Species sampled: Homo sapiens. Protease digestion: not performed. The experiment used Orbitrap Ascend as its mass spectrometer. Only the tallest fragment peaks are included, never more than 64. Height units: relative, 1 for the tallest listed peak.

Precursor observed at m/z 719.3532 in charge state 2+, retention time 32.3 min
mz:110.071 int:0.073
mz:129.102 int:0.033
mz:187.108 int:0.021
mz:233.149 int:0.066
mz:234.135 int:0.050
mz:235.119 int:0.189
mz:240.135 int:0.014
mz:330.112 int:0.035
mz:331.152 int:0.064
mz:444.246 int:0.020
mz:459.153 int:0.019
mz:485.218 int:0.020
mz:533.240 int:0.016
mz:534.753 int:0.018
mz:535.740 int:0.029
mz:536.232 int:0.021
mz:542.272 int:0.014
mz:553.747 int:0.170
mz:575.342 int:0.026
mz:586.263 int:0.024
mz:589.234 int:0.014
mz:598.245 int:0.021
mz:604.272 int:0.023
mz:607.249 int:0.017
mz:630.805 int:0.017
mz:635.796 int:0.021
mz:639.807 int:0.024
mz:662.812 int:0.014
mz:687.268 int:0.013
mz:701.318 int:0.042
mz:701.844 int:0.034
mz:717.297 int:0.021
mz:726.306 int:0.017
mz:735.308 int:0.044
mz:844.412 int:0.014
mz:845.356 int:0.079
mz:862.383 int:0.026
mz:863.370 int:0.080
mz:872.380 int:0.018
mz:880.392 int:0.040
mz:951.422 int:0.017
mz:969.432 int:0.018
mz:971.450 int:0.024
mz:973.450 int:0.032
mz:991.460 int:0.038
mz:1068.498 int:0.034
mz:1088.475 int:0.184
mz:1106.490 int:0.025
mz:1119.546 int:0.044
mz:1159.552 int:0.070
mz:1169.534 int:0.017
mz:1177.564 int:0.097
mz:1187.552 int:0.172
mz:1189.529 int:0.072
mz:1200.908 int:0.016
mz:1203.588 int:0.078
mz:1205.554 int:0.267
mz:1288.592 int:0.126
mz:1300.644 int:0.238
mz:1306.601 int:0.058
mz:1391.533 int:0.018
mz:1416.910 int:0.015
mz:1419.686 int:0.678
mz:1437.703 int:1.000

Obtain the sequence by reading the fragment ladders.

From precursor m/z 719.3532 and charge 2+, the neutral mass comes to 1436.692 Da.

y series, read from the C-terminus, beginning at water plus a proton (19.018):
y2 233.149: +214.131 = tentatively L/I + T, order unknown
y? 575.342: +342.193 = tentatively R + W, order unknown
y? 1203.588: +628.246 = a gap of unknown composition
y? 1300.644: +97.056 = P
From the last y ion up to MH+: 137.06 = H

b series, N-terminal residue first, counted from a proton (1.007):
b2 235.119: +234.112 = tentatively A + Y, or F + S, or H + P, order unknown
b? 607.249: +372.130 = a gap of unknown composition
b? 735.308: +128.059 = Q
b? 863.370: +128.062 = Q
b? 991.460: +128.090 = K
b? 1106.490: +115.030 = D
b? 1205.554: +99.064 = V
b? 1306.601: +101.047 = T
Interval from the last b ion to the full peptide (MH+ less H2O): 113.09 = L/I

Reading, N- to C-terminus: HP<gap 372.130>QQKDVTL (unresolved stretches are given as masses). Each L may be isoleucine.

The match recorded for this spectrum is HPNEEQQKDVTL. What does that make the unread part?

The gap of 372.130 is NEE, calculated 372.128.
Whole peptide: calculated 1436.690 Da, measured 1436.692.

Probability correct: 99%
Peak assignments:
110.07  immonium H
233.15  y(2)
235.12  b(2)
331.15  b(3)-H2O
444.25  internal-KDVT
553.75  b(9)++
575.34  y(5)
589.23  b(5)-H2O
598.25  internal-PNEEQ
607.25  b(5)
717.30  b(6)-H2O
726.31  internal-PNEEQQ
735.31  b(6)
845.36  b(7)-H2O
863.37  b(7)
973.45  b(8)-H2O
991.46  b(8)
1088.48  b(9)-H2O
1106.49  b(9)
1177.56  a(10)
1187.55  b(10)-H2O
1203.59  y(10)
1205.55  b(10)
1288.59  b(11)-H2O
1300.64  y(11)
1306.60  b(11)
1437.70  precursor